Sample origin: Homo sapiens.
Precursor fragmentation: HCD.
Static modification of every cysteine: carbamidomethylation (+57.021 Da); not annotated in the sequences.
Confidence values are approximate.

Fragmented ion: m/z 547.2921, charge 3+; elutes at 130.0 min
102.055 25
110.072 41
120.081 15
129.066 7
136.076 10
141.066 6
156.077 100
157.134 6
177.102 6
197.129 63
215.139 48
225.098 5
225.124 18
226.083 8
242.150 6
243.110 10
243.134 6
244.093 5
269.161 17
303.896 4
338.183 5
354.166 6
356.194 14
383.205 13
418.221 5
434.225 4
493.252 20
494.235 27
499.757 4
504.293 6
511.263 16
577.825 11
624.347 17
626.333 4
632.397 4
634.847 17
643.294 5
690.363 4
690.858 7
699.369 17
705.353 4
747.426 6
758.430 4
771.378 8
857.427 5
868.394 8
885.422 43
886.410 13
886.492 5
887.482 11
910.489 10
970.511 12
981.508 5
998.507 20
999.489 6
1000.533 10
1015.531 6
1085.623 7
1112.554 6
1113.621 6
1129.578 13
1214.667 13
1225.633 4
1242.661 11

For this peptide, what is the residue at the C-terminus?
Histidine, H.

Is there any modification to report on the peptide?
Nope.

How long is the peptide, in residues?
Length: 13 residues.

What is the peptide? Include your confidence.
{"ELENFRNLLQNIH": "confident"}

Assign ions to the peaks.
156.077 y1, 269.161 y2, 383.205 y3, 511.263 y4, 624.347 y5, 504.293 y8 2+, 577.825 y9 2+, 634.847 y10 2+, 699.369 y11 2+, 243.134 b2, 493.252 y4-H2O, 494.235 y4-NH3, 626.333 y10-NH3 2+, 690.363 y11-H2O 2+, 690.858 y11-NH3 2+, 225.124 b2-H2O, 354.166 b3-H2O, 771.378 b6-H2O, 885.422 b7-H2O, 886.410 b7-NH3, 998.507 b8-H2O, 999.489 b8-NH3, 499.757 b8-H2O 2+, 102.055 a1, 215.139 a2, 226.083 int EN-H2O, 242.150 int LQ, 243.110 int QN, 244.093 int EN, 356.194 int LQN, 418.221 int NFR, 110.072 immonium H, 120.081 immonium F

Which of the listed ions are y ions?
y1, y2, y3, y4, y5, y8, y9, y10 and y11.